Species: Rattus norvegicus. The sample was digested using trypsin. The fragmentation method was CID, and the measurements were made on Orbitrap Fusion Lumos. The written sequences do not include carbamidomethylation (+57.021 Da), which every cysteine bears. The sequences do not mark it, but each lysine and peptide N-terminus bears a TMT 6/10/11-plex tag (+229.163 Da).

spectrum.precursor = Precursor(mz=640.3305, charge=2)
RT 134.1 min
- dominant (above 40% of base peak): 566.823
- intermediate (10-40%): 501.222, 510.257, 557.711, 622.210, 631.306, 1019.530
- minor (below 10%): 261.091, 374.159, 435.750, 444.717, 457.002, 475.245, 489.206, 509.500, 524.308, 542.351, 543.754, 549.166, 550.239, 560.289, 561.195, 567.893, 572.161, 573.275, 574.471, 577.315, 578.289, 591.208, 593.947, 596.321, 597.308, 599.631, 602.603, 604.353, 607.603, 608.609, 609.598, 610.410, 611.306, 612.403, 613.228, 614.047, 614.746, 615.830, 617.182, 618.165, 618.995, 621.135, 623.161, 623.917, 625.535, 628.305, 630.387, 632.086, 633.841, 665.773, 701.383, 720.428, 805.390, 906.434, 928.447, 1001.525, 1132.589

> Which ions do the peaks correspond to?
560.29 is b4, 805.39 is b7 +SGT, 906.43 is b8 +T, 1019.53 is b9 +L, 1132.59 is b10 +L, 1001.53 is b9-H2O

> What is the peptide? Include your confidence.
DGSASGTTLLE
P(correct): 0.99

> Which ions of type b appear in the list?
b4, b7, b8, b9 and b10.

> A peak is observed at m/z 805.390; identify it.
The ion observed at m/z 805.390 is b7. It represents the first 7 residues (DGSASGT), charge 1+.

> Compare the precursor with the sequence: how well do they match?
The theoretical value, m/z 640.3326, yields a relative error of -3.3 ppm.